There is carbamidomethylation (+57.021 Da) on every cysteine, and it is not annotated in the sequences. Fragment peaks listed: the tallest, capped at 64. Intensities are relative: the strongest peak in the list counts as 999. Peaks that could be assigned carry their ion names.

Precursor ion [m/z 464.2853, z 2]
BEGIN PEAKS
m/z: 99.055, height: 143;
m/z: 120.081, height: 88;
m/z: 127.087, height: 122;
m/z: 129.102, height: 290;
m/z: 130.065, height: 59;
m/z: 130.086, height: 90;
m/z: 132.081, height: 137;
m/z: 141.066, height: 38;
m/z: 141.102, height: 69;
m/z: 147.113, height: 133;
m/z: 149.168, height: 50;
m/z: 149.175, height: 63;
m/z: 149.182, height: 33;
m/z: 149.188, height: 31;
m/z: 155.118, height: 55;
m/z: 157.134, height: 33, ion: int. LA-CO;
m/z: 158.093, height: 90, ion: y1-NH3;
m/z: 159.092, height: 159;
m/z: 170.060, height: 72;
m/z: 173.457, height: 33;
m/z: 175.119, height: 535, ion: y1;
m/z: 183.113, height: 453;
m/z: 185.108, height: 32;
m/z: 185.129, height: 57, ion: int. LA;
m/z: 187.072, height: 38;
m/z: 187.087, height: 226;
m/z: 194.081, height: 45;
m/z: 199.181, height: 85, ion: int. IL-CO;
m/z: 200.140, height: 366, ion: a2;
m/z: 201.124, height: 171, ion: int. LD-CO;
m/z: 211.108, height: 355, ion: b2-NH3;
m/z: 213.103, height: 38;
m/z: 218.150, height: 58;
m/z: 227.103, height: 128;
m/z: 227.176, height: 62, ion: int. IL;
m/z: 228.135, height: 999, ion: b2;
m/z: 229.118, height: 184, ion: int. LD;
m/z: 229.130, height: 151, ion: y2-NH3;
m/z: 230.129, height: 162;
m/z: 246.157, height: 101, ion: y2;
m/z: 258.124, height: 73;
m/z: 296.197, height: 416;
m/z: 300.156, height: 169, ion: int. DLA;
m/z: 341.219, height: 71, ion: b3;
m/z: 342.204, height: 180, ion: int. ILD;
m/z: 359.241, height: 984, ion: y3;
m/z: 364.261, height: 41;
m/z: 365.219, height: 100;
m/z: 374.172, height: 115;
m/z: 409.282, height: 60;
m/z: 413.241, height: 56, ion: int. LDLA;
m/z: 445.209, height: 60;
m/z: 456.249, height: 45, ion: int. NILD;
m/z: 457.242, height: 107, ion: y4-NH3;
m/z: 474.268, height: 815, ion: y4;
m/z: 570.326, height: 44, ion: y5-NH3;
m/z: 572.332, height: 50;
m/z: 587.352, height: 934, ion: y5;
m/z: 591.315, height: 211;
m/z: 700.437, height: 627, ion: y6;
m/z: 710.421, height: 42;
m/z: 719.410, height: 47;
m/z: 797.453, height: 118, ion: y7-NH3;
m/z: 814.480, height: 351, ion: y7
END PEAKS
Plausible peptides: {"LNILDLAR": "99%"}
PTMs: none; Elemental formula: C41H74N12O12; Bond coverage: 7 of 7; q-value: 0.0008; Protein: Mg2+ transporter-C family protein (HMPREF0397_0369, D5RAY4); Protein positions: 74-81; Observed mass: 926.556 Da; Residues the ladder does not order: none

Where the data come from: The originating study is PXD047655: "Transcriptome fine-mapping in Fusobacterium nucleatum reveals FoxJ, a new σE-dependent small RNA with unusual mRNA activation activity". The sample was obtained from Fusobacterium nucleatum subsp. nucleatum ATCC 23726. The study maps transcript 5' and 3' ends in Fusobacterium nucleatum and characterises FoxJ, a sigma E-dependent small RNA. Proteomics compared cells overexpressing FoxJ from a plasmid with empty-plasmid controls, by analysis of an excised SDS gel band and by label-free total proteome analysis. Sample conditions: strain: ATCC 23726; material: cells; genome: NZ_CP028109.1. Proteins were cut into peptides with trypsin. Data were collected with HCD fragmentation on Orbitrap Fusion.